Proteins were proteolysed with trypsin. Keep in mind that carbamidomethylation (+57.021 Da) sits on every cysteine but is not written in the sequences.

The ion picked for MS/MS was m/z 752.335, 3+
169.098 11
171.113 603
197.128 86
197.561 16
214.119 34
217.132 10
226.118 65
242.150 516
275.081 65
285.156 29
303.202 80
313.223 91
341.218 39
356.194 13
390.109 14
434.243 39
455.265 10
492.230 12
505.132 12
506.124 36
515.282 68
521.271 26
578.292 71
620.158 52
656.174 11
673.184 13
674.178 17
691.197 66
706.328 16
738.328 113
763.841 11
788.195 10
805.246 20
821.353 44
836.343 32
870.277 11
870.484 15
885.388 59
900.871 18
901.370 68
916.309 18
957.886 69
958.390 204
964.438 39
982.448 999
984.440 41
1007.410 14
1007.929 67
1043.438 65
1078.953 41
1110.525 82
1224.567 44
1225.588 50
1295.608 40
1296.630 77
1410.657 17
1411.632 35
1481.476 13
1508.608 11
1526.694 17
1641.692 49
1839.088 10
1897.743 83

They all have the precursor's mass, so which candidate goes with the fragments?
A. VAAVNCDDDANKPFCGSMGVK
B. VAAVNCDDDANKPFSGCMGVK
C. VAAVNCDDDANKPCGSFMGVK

A
Number of matched b and y ions: 18 for A, 16 for B and 15 for C.

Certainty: confident
Ions assigned:
303.20: y3+
434.24: y4+
521.27: y5+
578.29: y6+
738.33: y7+
885.39: y8+
982.45: y9+
1110.53: y10+
1224.57: y11+
1295.61: y12+
1410.66: y13+
900.87: y16++
957.89: y17++
1007.41: y18++
171.11: b2+
242.15: b3+
341.22: b4+
455.27: b5+
964.44: y9-H2O+
1897.74: y17-NH3+
313.22: a4+
214.12: int(VN)
275.08: int(NC)
285.16: int(AVN)
356.19: int(AAVN)
390.11: int(NCD)
505.13: int(NCDD)